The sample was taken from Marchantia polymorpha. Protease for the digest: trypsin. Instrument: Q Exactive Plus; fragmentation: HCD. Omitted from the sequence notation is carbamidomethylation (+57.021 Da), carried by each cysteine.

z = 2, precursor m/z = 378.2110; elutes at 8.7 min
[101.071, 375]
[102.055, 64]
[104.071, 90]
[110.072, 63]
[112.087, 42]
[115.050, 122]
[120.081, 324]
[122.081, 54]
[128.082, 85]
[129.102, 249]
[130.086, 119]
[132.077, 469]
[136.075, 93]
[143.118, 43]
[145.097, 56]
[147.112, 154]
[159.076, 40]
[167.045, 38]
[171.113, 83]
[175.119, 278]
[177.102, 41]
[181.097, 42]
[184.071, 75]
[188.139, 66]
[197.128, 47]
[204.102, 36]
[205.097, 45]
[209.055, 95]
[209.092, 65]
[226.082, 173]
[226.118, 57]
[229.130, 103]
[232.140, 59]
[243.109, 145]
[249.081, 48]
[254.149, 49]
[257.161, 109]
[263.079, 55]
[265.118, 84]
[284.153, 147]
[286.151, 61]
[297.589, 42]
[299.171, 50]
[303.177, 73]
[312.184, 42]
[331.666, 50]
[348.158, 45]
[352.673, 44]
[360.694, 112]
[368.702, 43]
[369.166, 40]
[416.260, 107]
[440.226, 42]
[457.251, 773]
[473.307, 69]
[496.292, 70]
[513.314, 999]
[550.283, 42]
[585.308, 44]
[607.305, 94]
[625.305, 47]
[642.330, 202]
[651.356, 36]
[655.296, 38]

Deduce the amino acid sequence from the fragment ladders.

The precursor sits at m/z 378.2110 with charge 2+, so the neutral mass is 754.407 Da.

y series, C-terminal residue first, counted from water plus a proton (19.018):
y1 175.119: +156.101 = R
y2 232.140: +57.021 = G
y4 457.251: +225.111 = a gap that fits P + Q (order open)
y5 585.308: +128.057 = Q
y6 642.330: +57.022 = G
Going from the last y ion to the whole peptide (MH+): 113.08 = L/I

b series, reading in from the N-terminus, initial value a proton (1.007):
b2 171.113: +170.106 = a gap that fits A + V, or G + L/I (order open)
b3 299.171: +128.058 = Q

These steps get as far as LGQ[225.111]GR, leaving the gaps open. I and L are not distinguished.

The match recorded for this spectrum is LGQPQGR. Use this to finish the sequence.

Gap 225.111 -> PQ (225.111)
Peptide mass: 754.409 Da (calculated).

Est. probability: 98%
Fragment annotation: {"imm. Q": 101.071, "imm. R-17": 112.087, "a_2": 143.118, "b_2": 171.113, "y_1": 175.119, "y_4^2": 229.130, "y_2": 232.140, "b_3": 299.171, "y_4-17": 440.226, "y_4": 457.251, "y_5": 585.308, "y_6-17": 625.305, "y_6": 642.330}